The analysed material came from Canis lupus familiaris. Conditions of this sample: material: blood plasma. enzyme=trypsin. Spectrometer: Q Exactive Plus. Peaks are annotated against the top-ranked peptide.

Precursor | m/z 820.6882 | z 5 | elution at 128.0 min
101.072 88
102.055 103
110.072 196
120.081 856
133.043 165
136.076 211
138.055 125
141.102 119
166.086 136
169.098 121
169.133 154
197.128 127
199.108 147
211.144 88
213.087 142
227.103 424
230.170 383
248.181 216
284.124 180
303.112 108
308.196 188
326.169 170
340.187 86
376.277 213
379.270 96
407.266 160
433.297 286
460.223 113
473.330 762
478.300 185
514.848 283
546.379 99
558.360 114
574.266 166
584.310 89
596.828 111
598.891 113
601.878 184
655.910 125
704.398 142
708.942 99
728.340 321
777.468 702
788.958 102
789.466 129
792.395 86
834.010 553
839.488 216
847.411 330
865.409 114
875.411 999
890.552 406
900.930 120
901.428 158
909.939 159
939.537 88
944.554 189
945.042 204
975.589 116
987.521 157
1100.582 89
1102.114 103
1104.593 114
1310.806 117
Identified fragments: 376.277: y1, 473.330: y2, 558.360: y6^2+, 601.878: y7^2+, 708.942: y9^2+, 788.958: y10^2+, 839.488: y11^2+, 939.537: y13^2+, 514.848: b5^2+, 598.891: b7^2+, 777.468: b10^2+, 834.010: b11^2+, 890.552: b12^2+, 975.589: b14^2+, 101.072: immonium Q, 102.055: immonium E, 133.043: immonium C(cam), 230.170: cleaved tag, 789.466: y10^2+ 13C
Match: [TMT6plex]-LSLQK[TMT6plex]PALEDLLLGSNASLTC[Carbamidomethyl]TLSGLK[TMT6plex]DPK[TMT6plex], probability 0.90
Modifications: a TMT 6/10/11-plex tag on the N-terminus, a TMT 6/10/11-plex tag on K5, carbamidomethylation on C21, a TMT 6/10/11-plex tag on K27 and a TMT 6/10/11-plex tag on K30 | Elemental formula: C171[13C]16H320N40[15N]4O54S | Mass error: +6.4 ppm | Matched intensity: 36%